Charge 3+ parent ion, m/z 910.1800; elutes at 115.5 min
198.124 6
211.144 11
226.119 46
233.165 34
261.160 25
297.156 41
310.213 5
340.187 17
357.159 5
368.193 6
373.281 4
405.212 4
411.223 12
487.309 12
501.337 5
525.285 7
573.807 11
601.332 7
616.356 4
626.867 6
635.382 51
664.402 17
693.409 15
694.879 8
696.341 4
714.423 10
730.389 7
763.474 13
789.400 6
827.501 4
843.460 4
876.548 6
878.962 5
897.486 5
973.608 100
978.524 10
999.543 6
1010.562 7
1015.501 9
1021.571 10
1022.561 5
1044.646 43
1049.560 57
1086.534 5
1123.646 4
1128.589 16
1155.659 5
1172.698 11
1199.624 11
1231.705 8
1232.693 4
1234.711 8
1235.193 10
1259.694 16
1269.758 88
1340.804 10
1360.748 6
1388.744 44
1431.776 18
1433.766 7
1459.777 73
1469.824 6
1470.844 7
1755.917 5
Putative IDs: {"FILYRPGMAPIEAPQAPIVYQLLK": "confident, 99%"}
Precursor error: -0.2 ppm; Bond coverage: 16 of 23; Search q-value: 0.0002; Stretches of unproven order: F1-I2, L3-R5, P6-M8, L22-K24
Peak assignments: 373.281 [y3] | 501.337 [y4] | 664.402 [y5] | 763.474 [y6] | 876.548 [y7] | 973.608 [y8] | 487.309 [y8++] | 1044.646 [y9] | 1172.698 [y10] | 1269.758 [y11] | 635.382 [y11++] | 1340.804 [y12] | 1469.824 [y13] | 261.160 [b2] | 693.409 [b5] | 978.524 [b8] | 1049.560 [b9] | 525.285 [b9++] | 573.807 [b10++] | 1259.694 [b11] | 1388.744 [b12] | 694.879 [b12++] | 1459.777 [b13] | 730.389 [b13++] | 1755.917 [b16] | 1155.659 [y10-NH3] | 626.867 [y11-NH3++] | 1128.589 [b10-H2O] | 233.165 [a2] | 1021.571 [a9] | 1231.705 [a11] | 1360.748 [a12] | 1431.776 [a13] | 198.124 [int. PQ-CO] | 211.144 [int. PI] | 226.119 [int. PQ] | 297.156 [int. APQ] | 310.213 [int. PIV] | 340.187 [int. PIE] | 357.159 [int. PGMA] | 368.193 [int. APQA] | 405.212 [int. YQL] | 411.223 [int. APIE] | 601.332 [int. PIVYQ] | 714.423 [int. PIVYQL]

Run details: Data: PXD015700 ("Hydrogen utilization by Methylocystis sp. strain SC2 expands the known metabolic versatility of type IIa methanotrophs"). This one is from Methylocystis hydrogenophila. The study tests whether the type IIa methanotroph Methylocystis sp. strain SC2 can use hydrogen together with methane to raise biomass and protein yield. Cultures were grown at different CH4/O2 ratios with or without added H2, and their proteomes were compared by label-free proteomics. The sample: strain: SC2; material: cells. The digest was prepared with trypsin. MS used: Q Exactive.